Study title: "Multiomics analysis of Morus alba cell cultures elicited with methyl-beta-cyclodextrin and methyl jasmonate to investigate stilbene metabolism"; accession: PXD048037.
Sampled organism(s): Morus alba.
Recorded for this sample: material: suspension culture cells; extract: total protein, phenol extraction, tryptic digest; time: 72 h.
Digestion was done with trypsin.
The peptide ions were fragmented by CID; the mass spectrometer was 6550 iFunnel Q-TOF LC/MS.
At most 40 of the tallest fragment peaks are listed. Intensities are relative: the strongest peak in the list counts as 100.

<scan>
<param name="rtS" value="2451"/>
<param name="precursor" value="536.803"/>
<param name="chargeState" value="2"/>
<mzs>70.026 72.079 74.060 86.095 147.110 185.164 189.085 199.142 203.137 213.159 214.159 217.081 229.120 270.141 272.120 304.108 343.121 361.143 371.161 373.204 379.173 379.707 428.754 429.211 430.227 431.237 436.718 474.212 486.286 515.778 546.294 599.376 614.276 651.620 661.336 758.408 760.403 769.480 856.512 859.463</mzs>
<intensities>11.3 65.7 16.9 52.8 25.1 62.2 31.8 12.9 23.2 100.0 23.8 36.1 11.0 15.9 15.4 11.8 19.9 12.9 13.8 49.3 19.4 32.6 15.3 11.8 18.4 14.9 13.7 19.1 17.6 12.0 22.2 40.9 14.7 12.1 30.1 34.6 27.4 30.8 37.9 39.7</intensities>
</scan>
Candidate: TN(deam)SGIILPEK
Estimated probability: 90%
Modifications: deamidation on N2 | Theoretical neutral mass: 1071.5812 Da | Cleavages seen: 6 of 9 | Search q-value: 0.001 | From protein: Protein groES (L484_013551, W9R2W1) | Position in protein: 23-32 | Neutral mass: 1071.591 Da
Explained peaks:
74.060 a1
86.095 immonium L/I
147.110 y1
189.085 a2
217.081 b2
304.108 b3
343.121 b4-H2O
373.204 y3
428.754 y8 2+
474.212 b5
486.286 y4
599.376 y5
769.480 y7
856.512 y8